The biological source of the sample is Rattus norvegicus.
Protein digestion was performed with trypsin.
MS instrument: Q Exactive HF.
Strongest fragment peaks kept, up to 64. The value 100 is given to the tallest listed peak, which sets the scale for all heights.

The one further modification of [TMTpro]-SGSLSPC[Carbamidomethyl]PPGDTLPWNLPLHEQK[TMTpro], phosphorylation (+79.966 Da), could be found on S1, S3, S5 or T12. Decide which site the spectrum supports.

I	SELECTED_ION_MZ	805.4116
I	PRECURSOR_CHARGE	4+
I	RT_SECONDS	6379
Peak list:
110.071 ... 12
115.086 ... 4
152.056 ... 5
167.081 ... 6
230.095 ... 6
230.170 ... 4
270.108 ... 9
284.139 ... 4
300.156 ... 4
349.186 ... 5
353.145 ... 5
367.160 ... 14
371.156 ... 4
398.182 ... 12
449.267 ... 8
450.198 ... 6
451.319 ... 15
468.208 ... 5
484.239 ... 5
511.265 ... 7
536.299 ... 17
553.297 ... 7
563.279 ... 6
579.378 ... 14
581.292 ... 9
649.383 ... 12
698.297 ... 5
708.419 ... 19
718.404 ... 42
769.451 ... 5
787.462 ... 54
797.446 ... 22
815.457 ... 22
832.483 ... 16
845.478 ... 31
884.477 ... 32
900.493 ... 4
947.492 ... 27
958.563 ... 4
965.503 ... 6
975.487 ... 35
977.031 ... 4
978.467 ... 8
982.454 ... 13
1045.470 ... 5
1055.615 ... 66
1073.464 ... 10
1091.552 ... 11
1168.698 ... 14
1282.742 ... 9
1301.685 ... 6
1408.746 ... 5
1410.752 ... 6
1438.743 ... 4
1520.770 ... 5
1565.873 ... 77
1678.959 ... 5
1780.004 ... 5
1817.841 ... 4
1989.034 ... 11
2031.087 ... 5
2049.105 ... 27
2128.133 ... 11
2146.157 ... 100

When tested against b3 at 536.299 and b4 at 649.383, the placement at S5 holds and the placement at S3 does not. Looking at b2 at 449.267, b3 at 536.299 and b4 at 649.383, the match is with S5, not with S1. Looking at b7 at 1073.464, y15 at 2049.105 and y16 at 2146.157, the match is with S5, not with T12. The location is S5: [TMTpro]-SGSLS[Phospho]PC[Carbamidomethyl]PPGDTLPWNLPLHEQK[TMTpro].

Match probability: 0.99
Peak identities: 451.319 y1 | 579.378 y2 | 708.419 y3 | 845.478 y4 | 958.563 y5 | 1055.615 y6 | 1168.698 y7 | 1282.742 y8 | 1565.873 y10 | 1678.959 y11 | 1780.004 y12 | 2049.105 y15 | 2146.157 y16 | 449.267 b2 | 536.299 b3 | 649.383 b4 | 1073.464 b7 | 2031.087 y15-H2O | 2128.133 y16-H2O | 718.404 b5-H3PO4 | 815.457 b6-H3PO4 | 975.487 b7-H3PO4 | 1045.470 a7 | 270.108 int PGD | 284.139 int PW | 367.160 int PPGD | 371.156 int PGDT | 398.182 int PWN | 468.208 int PPGDT | 484.239 int PGDTL | 511.265 int LPWN | 581.292 int PPGDTL | 110.071 imm. H